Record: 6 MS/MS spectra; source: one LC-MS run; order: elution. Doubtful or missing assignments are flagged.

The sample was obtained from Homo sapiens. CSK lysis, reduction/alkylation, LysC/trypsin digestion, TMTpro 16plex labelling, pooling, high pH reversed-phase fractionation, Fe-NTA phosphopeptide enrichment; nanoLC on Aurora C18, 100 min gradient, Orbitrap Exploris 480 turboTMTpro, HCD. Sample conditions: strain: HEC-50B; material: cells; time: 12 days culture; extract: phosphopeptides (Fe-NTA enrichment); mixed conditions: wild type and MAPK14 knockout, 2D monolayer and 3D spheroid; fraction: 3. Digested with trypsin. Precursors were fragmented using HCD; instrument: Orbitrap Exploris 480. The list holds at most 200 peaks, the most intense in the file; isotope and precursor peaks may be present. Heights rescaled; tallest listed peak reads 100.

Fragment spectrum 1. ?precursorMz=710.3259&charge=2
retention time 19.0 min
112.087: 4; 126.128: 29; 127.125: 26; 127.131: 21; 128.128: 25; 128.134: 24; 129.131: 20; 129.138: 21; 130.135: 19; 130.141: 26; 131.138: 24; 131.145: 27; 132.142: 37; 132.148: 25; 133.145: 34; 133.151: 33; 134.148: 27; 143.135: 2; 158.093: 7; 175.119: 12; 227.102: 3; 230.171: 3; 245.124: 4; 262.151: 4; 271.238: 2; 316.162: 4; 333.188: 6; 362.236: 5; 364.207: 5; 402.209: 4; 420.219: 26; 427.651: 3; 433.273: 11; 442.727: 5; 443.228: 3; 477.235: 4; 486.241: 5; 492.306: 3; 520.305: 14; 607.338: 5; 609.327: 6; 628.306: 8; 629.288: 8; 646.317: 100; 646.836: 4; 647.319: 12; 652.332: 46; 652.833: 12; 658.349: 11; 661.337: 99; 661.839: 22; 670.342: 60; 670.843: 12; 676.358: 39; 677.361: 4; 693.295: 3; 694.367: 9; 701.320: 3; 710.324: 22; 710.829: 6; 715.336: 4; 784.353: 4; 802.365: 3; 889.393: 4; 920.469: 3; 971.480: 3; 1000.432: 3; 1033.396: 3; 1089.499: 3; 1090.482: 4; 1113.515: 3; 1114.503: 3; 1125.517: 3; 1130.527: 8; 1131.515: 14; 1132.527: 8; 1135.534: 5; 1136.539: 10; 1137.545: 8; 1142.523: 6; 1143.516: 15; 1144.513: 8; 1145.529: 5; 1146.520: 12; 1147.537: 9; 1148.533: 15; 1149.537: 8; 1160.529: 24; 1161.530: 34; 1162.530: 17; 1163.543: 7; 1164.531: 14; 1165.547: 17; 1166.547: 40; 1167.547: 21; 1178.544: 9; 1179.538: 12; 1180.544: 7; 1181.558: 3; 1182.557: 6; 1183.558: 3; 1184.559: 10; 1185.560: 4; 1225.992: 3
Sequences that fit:
#1 [TMTpro]-GASSS[Phospho]PESASR (confidence 0.99)
Modifications: a TMTpro tag on the N-terminus and phosphorylation on S5
Theoretical neutral mass: 1418.6363 Da
Precursor error: +0.6 ppm
Share of listed intensity explained: 60%
Cleavages seen: 9 of 10
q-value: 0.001
Termini: one end was not made by the enzyme
Order not fixed by the main ion series: P6-E7
Ion assignments:
646.317 → y6
661.337 → prec-H3PO4++
676.358 → b5-H3PO4
132.142 → tag reporter
133.145 → tag reporter
133.151 → tag reporter
126.128 → tag reporter
131.145 → tag reporter
134.148 → tag reporter
127.125 → tag reporter
420.219 → y4
130.141 → tag reporter
132.148 → tag reporter
128.128 → tag reporter
128.134 → tag reporter
131.138 → tag reporter
661.839 → prec-H3PO4++ isotope
710.324 → prec++
127.131 → tag reporter
129.138 → tag reporter
129.131 → tag reporter
130.135 → tag reporter
520.305 → b3
175.119 → y1
647.319 → y6 isotope
433.273 → b2
628.306 → y6-H2O
629.288 → y6-NH3
158.093 → y1-NH3
333.188 → y3
710.829 → prec++ isotope
362.236 → b1
607.338 → b4
889.393 → y9-H3PO4
677.361 → b5-H3PO4 isotope
262.151 → y2
316.162 → y3-NH3
715.336 → y7-H3PO4
245.124 → y2-NH3
112.087 → Imm-R-NH3
402.209 → y4-H2O
227.102 → int PE
492.306 → a3
1000.432 → b7
802.365 → y8-H3PO4
701.320 → prec-H2O++

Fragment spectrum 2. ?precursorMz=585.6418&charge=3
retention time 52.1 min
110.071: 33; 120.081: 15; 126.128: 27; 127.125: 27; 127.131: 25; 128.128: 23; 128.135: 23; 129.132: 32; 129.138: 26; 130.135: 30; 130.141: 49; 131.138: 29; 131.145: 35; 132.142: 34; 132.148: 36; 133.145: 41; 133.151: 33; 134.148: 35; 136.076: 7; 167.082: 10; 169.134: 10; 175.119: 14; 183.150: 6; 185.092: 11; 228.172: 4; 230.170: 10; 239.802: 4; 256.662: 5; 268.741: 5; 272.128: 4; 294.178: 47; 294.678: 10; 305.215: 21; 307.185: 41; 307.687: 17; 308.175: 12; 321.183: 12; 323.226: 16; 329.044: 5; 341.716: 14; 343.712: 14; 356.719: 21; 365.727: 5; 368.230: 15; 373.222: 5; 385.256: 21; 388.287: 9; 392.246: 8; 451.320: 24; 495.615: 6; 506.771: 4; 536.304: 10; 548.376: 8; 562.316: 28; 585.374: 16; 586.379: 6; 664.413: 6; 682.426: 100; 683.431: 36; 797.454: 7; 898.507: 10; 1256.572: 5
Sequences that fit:
#1 [TMTpro]-STS[Phospho]PVTDPSIPIR selected as M+1 (confidence 0.80)
#2 [TMTpro]-ST[Phospho]SPVTDPSIPIR selected as M+1 (confidence 0.15)
The fragments leave the site open.
Ion assignments under the best match:
682.426 → y6
130.141 → tag reporter
133.145 → tag reporter
132.148 → tag reporter
683.431 → y6 isotope
134.148 → tag reporter
131.145 → tag reporter
132.142 → tag reporter
133.151 → tag reporter
129.132 → tag reporter
130.135 → tag reporter
131.138 → tag reporter
562.316 → b3-H3PO4
126.128 → tag reporter
127.125 → tag reporter
129.138 → tag reporter
127.131 → tag reporter
128.128 → tag reporter
128.135 → tag reporter
385.256 → y3
305.215 → whole tag
368.230 → y3-NH3
341.716 → y6++
175.119 → y1
898.507 → y8
392.246 → b1
797.454 → y7
664.413 → y6-H2O
1256.572 → b9

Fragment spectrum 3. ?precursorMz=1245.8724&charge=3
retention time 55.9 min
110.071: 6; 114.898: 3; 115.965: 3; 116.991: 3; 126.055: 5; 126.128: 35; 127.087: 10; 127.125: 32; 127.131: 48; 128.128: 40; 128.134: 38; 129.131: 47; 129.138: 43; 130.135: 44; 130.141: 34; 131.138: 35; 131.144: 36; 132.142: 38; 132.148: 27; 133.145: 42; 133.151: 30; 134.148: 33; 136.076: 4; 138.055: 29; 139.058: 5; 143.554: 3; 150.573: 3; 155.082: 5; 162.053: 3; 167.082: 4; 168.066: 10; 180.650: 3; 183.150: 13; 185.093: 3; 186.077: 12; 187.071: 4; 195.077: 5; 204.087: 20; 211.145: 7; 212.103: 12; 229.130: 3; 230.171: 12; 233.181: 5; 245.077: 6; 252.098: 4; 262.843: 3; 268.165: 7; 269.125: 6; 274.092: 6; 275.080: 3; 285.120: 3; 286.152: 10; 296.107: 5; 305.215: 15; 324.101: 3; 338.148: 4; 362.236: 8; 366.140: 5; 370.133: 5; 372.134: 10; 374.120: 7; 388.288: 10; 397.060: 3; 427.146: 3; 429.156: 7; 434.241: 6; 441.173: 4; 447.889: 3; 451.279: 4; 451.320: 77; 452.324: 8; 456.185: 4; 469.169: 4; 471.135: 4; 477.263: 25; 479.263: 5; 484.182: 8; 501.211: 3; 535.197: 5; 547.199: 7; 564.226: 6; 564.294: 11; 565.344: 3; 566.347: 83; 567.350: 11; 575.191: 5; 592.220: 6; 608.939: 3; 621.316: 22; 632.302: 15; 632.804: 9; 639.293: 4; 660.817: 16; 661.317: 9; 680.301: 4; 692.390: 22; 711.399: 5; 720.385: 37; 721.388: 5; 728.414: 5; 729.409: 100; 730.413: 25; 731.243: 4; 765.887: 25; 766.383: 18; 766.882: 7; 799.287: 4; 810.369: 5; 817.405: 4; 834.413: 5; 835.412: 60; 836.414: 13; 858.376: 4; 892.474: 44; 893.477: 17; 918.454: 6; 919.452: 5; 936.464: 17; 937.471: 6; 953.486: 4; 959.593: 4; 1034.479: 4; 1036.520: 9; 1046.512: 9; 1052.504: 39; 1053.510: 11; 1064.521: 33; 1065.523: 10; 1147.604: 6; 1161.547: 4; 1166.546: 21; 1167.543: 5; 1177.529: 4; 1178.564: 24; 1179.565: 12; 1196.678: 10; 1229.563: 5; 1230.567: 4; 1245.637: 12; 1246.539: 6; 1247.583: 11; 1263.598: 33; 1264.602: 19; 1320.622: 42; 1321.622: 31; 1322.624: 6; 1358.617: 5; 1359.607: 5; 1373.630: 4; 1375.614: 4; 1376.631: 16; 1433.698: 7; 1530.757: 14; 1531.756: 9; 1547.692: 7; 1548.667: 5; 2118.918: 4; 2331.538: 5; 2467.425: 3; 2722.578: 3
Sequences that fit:
#1 [TMTpro]-GDSGVDTQNS[Phospho]EGNADEEDPLGPNC[Carbamidomethyl]YYDK[TMTpro] selected as M+1 (confidence 0.95)
Modifications: a TMTpro tag on the N-terminus, phosphorylation on S10, carbamidomethylation on C24 and a TMTpro tag on K28
Theoretical neutral mass: 3733.5860 Da
Share of listed intensity explained: 82%
Cleavages seen: 19 of 27
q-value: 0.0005
Order not fixed by the main ion series: S10-D18
Ion assignments:
729.409 → y3
566.347 → y2
451.320 → y1
835.412 → b6
127.131 → tag reporter
129.131 → tag reporter
892.474 → y4
130.135 → tag reporter
129.138 → tag reporter
1320.622 → y8
133.145 → tag reporter
128.128 → tag reporter
1052.504 → y5
128.134 → tag reporter
132.142 → tag reporter
720.385 → b5
131.144 → tag reporter
131.138 → tag reporter
126.128 → tag reporter
130.141 → tag reporter
1064.521 → b8
1263.598 → y7
134.148 → tag reporter
127.125 → tag reporter
1321.622 → y8 isotope
133.151 → tag reporter
132.148 → tag reporter
730.413 → y3 isotope
477.263 → b2
765.887 → y10++
1178.564 → b9
621.316 → b4
692.390 → a5
1166.546 → y6
1264.602 → y7 isotope
766.383 → y10++ isotope
893.477 → y4 isotope
936.464 → b7
660.817 → y8++
1376.631 → b11-H3PO4
305.215 → whole tag
632.302 → y7++
1530.757 → y10
836.414 → b6 isotope
183.150 → int PL-CO
212.103 → int PN
1179.565 → b9 isotope
1247.583 → b10-H3PO4
564.294 → b3
567.350 → y2 isotope
1053.510 → y5 isotope
372.134 → int PNC[Carbamidomethyl]
1065.523 → b8 isotope
127.087 → int GP-CO
1046.512 → b8-H2O
632.804 → y7++ isotope
1036.520 → a8
1531.756 → y10 isotope
661.317 → y8++ isotope
452.324 → y1 isotope
362.236 → b1
211.145 → int PL
766.882 → y10++ 2nd isotope
1433.698 → y9
429.156 → int GPNC[Carbamidomethyl]
374.120 → int DEE
268.165 → int PLG
1547.692 → b13-H3PO4
245.077 → int DE
918.454 → b7-H2O
1322.624 → y8 2nd isotope
937.471 → b7 isotope
269.125 → int GPN
535.197 → int PNC[Carbamidomethyl]Y
919.452 → b7-H2O isotope
711.399 → y3-H2O
1167.543 → y6 isotope
155.082 → int GP
296.107 → int C[Carbamidomethyl]Y-CO
479.263 → int PLGPN
721.388 → b5 isotope
639.293 → int PLGPNC[Carbamidomethyl]
136.076 → Imm-Y
187.071 → int EG
817.405 → b6-H2O
275.080 → int NC[Carbamidomethyl]
324.101 → int C[Carbamidomethyl]Y

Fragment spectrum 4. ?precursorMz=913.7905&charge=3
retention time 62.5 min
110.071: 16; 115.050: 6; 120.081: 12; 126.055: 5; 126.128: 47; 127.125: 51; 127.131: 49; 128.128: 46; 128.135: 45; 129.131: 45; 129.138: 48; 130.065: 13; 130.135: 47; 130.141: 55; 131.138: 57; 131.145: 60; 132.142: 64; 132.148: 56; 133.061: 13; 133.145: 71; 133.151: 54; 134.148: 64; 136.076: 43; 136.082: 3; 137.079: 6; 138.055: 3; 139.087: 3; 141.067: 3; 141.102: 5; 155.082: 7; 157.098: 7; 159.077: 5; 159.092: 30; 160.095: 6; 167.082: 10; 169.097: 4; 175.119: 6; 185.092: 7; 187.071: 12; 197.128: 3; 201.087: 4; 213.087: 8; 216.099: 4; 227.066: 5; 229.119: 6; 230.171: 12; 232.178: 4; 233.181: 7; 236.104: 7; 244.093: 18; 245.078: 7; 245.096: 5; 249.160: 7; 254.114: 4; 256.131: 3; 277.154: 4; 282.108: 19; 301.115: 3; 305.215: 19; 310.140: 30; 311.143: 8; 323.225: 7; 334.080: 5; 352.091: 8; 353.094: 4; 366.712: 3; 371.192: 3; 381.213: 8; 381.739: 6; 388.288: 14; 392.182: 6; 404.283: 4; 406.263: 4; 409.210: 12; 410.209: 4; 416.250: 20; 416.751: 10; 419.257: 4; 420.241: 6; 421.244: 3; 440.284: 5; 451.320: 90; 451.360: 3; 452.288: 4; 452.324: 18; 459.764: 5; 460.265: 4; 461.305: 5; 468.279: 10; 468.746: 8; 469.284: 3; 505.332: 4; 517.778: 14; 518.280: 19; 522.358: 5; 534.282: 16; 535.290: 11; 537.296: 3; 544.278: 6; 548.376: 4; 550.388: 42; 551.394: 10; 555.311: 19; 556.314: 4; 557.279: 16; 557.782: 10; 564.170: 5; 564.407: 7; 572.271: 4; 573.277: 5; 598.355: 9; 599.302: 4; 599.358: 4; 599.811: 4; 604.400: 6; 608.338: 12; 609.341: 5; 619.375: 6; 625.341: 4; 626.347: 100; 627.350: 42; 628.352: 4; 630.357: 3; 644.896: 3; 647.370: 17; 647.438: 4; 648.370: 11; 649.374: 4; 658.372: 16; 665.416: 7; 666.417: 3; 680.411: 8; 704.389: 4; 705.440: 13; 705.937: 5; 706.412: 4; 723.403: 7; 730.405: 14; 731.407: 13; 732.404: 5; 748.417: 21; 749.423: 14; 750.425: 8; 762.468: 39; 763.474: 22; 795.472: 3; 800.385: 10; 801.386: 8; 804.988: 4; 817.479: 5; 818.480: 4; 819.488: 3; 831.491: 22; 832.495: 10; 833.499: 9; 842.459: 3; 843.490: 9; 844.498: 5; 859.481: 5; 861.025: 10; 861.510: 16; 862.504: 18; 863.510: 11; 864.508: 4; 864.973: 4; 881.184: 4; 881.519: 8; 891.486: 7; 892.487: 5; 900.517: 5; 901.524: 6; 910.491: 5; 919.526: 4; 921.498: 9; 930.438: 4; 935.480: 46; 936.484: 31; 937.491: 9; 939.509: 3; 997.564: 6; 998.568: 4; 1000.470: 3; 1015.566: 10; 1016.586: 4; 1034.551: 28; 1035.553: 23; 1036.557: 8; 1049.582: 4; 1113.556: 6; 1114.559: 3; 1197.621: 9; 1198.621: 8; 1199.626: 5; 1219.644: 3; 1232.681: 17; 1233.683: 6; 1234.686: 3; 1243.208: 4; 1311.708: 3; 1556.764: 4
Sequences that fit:
#1 [TMTpro]-YSAPPDVYLDEAPSS[Phospho]PDVK[TMTpro] selected as M+1 (confidence 0.98)
Modifications: a TMTpro tag on the N-terminus, phosphorylation on S15 and a TMTpro tag on K19
Theoretical neutral mass: 2737.3385 Da
Share of listed intensity explained: 69%
Cleavages seen: 12 of 18
Order not fixed by the main ion series: P5-D6, L9-A12, P13-S15
Ion assignments:
626.347 → b3
451.320 → y1
133.145 → tag reporter
132.142 → tag reporter
134.148 → tag reporter
131.145 → tag reporter
131.138 → tag reporter
132.148 → tag reporter
130.141 → tag reporter
133.151 → tag reporter
127.125 → tag reporter
127.131 → tag reporter
129.138 → tag reporter
130.135 → tag reporter
126.128 → tag reporter
128.128 → tag reporter
935.480 → b6
129.131 → tag reporter
128.135 → tag reporter
136.076 → Imm-Y
627.350 → b3 isotope
550.388 → y2
762.468 → y4
936.484 → b6 isotope
310.140 → int PPD
1034.551 → b7
1035.553 → b7 isotope
763.474 → y4 isotope
831.491 → y5-H3PO4
416.250 → y5-H3PO4++
305.215 → whole tag
555.311 → b2
452.324 → y1 isotope
557.279 → y7++
409.210 → int PPDV
608.338 → b3-H2O
468.279 → b1
1015.566 → y7-H3PO4
416.751 → y5-H3PO4++ isotope
551.394 → y2 isotope
557.782 → y7++ isotope
832.495 → y5-H3PO4 isotope
167.082 → int PS-H2O
598.355 → a3
937.491 → b6 2nd isotope
1197.621 → b8
833.499 → y5-H3PO4 2nd isotope
213.087 → int PD
352.091 → int PSS[Phospho]
1036.557 → b7 2nd isotope
1198.621 → b8 isotope
311.143 → int PPD isotope
185.092 → int PS
249.160 → int YL-CO
157.098 → int PS-CO
665.416 → y3
245.078 → int DE
723.403 → b4
381.739 → y4++
392.182 → int YLD
229.119 → int LD
1113.556 → y7
137.079 → Imm-Y isotope
141.102 → int AP-CO
1199.626 → b8 2nd isotope
564.170 → int PSS[Phospho]PD
573.277 → int PPDVY isotope
459.764 → y6-H3PO4++
609.341 → b3-H2O isotope
159.077 → int SA
334.080 → int PSS[Phospho]-H2O
227.066 → int DE-H2O
440.284 → a1
599.358 → a3 isotope
460.265 → y6-H3PO4++ isotope
201.087 → int EA
410.209 → int PPDV isotope
628.352 → b3 2nd isotope
277.154 → int YL
556.314 → b2 isotope
169.097 → int AP
572.271 → int PPDVY
353.094 → int PSS[Phospho] isotope
666.417 → y3 isotope
256.131 → int SAP
469.284 → b1 isotope
141.067 → int SA-H2O
537.296 → b2-H2O
1114.559 → y7 isotope

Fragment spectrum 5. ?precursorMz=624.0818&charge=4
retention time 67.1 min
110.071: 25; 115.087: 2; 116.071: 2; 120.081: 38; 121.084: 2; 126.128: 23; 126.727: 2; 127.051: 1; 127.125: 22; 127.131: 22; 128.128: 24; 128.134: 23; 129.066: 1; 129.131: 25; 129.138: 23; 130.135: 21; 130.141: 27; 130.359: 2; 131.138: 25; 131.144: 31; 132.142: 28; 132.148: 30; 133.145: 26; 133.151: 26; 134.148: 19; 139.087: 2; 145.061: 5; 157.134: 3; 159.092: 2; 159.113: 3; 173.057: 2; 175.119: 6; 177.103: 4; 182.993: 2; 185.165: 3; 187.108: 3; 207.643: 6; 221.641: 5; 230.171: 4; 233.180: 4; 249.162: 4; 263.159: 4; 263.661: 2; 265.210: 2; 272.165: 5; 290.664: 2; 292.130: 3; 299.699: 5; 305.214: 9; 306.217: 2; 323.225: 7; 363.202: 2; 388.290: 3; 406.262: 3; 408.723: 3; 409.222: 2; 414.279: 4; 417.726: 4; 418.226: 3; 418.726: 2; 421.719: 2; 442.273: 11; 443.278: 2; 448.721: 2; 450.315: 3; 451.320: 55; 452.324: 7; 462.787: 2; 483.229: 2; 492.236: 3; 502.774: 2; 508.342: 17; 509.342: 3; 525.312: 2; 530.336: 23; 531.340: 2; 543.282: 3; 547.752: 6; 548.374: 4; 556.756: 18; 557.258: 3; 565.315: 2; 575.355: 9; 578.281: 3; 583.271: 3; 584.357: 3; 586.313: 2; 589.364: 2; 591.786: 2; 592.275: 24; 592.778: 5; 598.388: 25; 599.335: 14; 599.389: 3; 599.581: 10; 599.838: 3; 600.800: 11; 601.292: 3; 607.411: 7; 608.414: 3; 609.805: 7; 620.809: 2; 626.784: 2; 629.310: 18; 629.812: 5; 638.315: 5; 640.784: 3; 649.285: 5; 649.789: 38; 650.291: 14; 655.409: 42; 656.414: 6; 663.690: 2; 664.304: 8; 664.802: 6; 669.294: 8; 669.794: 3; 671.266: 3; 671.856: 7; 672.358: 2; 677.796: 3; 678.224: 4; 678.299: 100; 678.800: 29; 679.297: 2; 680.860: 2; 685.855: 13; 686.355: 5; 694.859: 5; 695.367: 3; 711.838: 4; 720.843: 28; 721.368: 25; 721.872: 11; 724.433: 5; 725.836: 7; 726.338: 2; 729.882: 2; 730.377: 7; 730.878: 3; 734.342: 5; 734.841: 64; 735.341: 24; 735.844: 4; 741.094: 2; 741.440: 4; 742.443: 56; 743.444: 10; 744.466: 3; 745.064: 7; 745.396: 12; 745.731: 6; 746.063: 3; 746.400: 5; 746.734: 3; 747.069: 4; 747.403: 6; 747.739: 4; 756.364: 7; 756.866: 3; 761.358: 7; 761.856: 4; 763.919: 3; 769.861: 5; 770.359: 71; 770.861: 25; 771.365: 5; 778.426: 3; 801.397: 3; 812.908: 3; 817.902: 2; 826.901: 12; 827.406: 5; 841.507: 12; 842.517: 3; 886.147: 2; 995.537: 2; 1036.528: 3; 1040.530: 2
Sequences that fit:
#1 [TMTpro]-RS[Phospho]PGGGSEAN[Deamidated]GLALVSGFK[TMTpro] (confidence 0.90)
Modifications: a TMTpro tag on the N-terminus, phosphorylation on S2, deamidation on N10 and a TMTpro tag on K19
Theoretical neutral mass: 2492.2921 Da
Precursor error: +2.4 ppm
Share of listed intensity explained: 75%
Cleavages seen: 13 of 18
Order not fixed by the main ion series: R1-G6
Ion assignments:
678.299 → b11++
770.359 → b13++
734.841 → b12++
742.443 → y4
451.320 → y1
655.409 → y3
649.789 → b10++
120.081 → Imm-F
131.144 → tag reporter
132.148 → tag reporter
678.800 → b11++ isotope
132.142 → tag reporter
130.141 → tag reporter
133.151 → tag reporter
133.145 → tag reporter
129.131 → tag reporter
770.861 → b13++ isotope
721.368 → b13-H3PO4++
131.138 → tag reporter
598.388 → y2
735.341 → b12++ isotope
592.275 → b9++
128.128 → tag reporter
126.128 → tag reporter
530.336 → b2-H3PO4
128.134 → tag reporter
129.138 → tag reporter
127.125 → tag reporter
127.131 → tag reporter
130.135 → tag reporter
134.148 → tag reporter
556.756 → b8++
629.310 → b11-H3PO4++
650.291 → b10++ isotope
685.855 → b12-H3PO4++
841.507 → y5
826.901 → b14++
600.800 → b10-H3PO4++
721.872 → b13-H3PO4++ isotope
599.581 → prec-H3PO4++++
743.444 → y4 isotope
305.214 → whole tag
669.294 → b11-H2O++
452.324 → y1 isotope
761.358 → b13-H2O++
725.836 → b12-H2O++
547.752 → b8-H2O++
656.414 → y3 isotope
299.699 → y2++
686.355 → b12-H3PO4++ isotope
771.365 → b13++ 2nd isotope
827.406 → b14++ isotope
145.061 → int GS
724.433 → y4-H2O
629.812 → b11-H3PO4++ isotope
592.778 → b9++ isotope
761.856 → b13-H2O++ isotope
735.844 → b12++ 2nd isotope
543.282 → b9-H3PO4++
492.236 → b7++
599.389 → y2 isotope
669.794 → b11-H2O++ isotope
292.130 → int SGF
159.113 → int VS-CO
557.258 → b8++ isotope
842.517 → y5 isotope
583.271 → b9-H2O++
640.784 → b10-H2O++
187.108 → int VS
121.084 → Imm-F isotope
679.297 → b11++ 2nd isotope
448.721 → b6++
726.338 → b12-H2O++ isotope
589.364 → y9-H2O++
817.902 → b14-H2O++
483.229 → b7-H2O++
531.340 → b2-H3PO4 isotope
306.217 → whole tag isotope
173.057 → int N[Deamidated]G
127.051 → int GS-H2O

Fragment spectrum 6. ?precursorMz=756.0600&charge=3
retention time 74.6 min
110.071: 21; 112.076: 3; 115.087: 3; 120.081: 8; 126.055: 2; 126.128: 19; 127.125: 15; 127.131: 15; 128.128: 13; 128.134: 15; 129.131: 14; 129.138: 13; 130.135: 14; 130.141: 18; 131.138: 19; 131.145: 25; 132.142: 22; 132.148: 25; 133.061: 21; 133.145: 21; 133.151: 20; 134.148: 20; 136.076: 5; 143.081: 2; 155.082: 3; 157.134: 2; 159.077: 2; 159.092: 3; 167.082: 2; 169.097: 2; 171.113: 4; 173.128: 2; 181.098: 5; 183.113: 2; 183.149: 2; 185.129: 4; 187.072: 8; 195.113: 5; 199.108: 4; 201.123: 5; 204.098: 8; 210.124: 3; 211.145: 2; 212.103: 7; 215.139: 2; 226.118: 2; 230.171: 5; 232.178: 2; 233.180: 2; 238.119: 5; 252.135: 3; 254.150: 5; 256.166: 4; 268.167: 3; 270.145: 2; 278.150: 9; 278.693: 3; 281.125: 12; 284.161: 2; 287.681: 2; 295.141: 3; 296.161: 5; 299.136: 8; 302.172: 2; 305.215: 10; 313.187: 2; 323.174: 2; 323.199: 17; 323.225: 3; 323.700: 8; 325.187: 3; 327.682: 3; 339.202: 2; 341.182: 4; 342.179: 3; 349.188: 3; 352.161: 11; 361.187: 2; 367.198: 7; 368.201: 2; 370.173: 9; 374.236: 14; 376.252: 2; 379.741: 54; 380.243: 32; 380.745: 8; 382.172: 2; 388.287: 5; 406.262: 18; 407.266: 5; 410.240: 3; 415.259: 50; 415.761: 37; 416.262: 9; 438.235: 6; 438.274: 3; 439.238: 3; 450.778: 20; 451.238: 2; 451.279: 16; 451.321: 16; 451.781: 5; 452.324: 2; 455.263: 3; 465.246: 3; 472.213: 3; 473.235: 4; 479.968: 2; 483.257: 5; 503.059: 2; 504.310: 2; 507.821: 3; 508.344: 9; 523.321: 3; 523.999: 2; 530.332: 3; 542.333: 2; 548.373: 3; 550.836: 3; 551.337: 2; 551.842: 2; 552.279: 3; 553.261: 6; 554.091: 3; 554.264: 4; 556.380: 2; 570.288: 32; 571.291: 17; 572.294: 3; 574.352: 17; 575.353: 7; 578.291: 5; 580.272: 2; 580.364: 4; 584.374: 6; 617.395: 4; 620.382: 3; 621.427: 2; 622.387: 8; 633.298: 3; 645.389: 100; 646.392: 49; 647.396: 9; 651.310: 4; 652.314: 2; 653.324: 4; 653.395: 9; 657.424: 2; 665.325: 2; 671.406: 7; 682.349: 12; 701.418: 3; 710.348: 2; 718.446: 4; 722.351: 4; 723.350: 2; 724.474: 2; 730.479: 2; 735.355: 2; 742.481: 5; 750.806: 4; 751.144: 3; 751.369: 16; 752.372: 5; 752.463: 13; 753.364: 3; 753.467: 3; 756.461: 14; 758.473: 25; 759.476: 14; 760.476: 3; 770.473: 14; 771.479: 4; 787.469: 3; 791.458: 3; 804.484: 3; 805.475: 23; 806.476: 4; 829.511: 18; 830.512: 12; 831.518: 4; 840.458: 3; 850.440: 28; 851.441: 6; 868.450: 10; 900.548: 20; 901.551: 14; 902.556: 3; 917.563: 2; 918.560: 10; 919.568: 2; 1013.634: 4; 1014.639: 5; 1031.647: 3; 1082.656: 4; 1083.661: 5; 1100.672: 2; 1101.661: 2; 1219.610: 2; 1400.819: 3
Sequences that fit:
#1 [TMTpro]-TPAALAALSLTGSGT[Phospho]PPTAAN (confidence 0.85)
#2 [TMTpro]-TPAALAALSLTGS[Phospho]GTPPTAAN (confidence 0.05)
The fragments leave the site open.
Modifications: a TMTpro tag on the N-terminus and phosphorylation on T15
Theoretical neutral mass: 2265.1578 Da
Precursor error: +0.1 ppm
Share of listed intensity explained: 47%
Cleavages seen: 11 of 20
Termini: one end was not made by the enzyme
Order not fixed by the main ion series: P2-A3, L10-T15, P17-A19, A20-N21
Ion assignments under the best match:
645.389 → b4
646.392 → b4 isotope
570.288 → y6
758.473 → b5
132.148 → tag reporter
131.145 → tag reporter
132.142 → tag reporter
133.145 → tag reporter
133.151 → tag reporter
134.148 → tag reporter
900.548 → b7
131.138 → tag reporter
126.128 → tag reporter
130.141 → tag reporter
406.262 → b1
829.511 → b6
571.291 → y6 isotope
574.352 → b3
127.125 → tag reporter
128.134 → tag reporter
127.131 → tag reporter
759.476 → b5 isotope
901.551 → b7 isotope
129.131 → tag reporter
130.135 → tag reporter
129.138 → tag reporter
128.128 → tag reporter
830.512 → b6 isotope
305.215 → whole tag
647.396 → b4 2nd isotope
278.150 → int PPT-H2O
204.098 → y2
187.072 → y2-NH3
367.198 → int PPTA
575.353 → b3 isotope
553.261 → y6-NH3
438.235 → int PPTAA
407.266 → b1 isotope
1083.661 → b9-H2O isotope
1014.639 → b8 isotope
296.161 → int PPT
341.182 → int PTAA
653.324 → y7-H3PO4
473.235 → y5
831.518 → b6 2nd isotope
1082.656 → b9-H2O
1013.634 → b8
256.166 → int AAL
554.264 → y6-NH3 isotope
617.395 → a4
552.279 → y6-H2O
902.556 → b7 2nd isotope
439.238 → int PPTAA isotope
252.135 → int PTA-H2O
572.294 → y6 2nd isotope
760.476 → b5 2nd isotope
302.172 → int SLT
270.145 → int PTA
710.348 → y8-H3PO4
730.479 → a5
284.161 → int SLT-H2O
368.201 → int PPTA isotope
1100.672 → b9